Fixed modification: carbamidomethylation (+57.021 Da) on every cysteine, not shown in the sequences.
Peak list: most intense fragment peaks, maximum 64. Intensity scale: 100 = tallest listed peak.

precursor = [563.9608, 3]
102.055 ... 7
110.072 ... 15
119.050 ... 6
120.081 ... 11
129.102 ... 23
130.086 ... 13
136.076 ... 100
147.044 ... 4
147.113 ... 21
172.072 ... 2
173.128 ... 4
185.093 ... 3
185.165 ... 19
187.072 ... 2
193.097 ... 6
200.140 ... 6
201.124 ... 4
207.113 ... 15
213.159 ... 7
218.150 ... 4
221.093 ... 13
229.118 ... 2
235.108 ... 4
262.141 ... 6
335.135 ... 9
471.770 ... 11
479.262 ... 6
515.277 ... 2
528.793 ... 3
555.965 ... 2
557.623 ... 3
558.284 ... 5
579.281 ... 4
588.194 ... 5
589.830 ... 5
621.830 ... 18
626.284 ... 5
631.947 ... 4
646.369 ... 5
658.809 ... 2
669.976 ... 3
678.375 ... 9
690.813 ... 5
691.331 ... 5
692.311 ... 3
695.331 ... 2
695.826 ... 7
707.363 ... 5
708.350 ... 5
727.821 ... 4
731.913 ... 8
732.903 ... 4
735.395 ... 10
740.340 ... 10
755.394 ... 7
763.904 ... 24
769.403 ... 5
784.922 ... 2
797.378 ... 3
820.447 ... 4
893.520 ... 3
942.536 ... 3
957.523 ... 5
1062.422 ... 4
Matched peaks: 147.11 -> y1 +K; 262.14 -> y2 +D; 579.28 -> y5 +AM[Oxidation]V; 707.36 -> y6 +K; 820.45 -> y7 +L; 957.52 -> y8 +H; 479.26 -> y8(2+); 528.79 -> y9(2+) +V; 621.83 -> y11(2+) +DA; 678.38 -> y12(2+) +I; 735.40 -> y13(2+) +N; 763.90 -> y14(2+) +G; 221.09 -> b2 +YG; 335.14 -> b3 +N; 129.10 -> y1-H2O; 130.09 -> y1-NH3; 893.52 -> y8-CH4SO; 589.83 -> y11-CH4SO(2+); 646.37 -> y12-CH4SO(2+); 755.39 -> y14-NH3(2+); 193.10 -> a2; 558.28 -> precursor-NH3(3+); 172.07 -> GN internal; 187.07 -> DA internal; 200.14 -> KA internal; 201.12 -> ID-CO internal; 229.12 -> ID internal; 110.07 -> imm H; 136.08 -> imm Y
Sequence: YGNIDAVHLKAM[Oxidation]VDK (confidence 0.99)
Modifications: oxidation on M12; Chemical formula: C74H120N20O23S; Matched intensity: 64%; Bonds covered: 11 of 14; Protein's organism: Homo sapiens; Neutral mass: 1688.861 Da; Residues whose order the peaks leave open: D5-A6, A11-V13

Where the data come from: Sample organism: Homo sapiens. Sample conditions: method: Q Exactive, LC-MS/MS. Proteolysis: trypsin. Tandem mass spectra were obtained by HCD.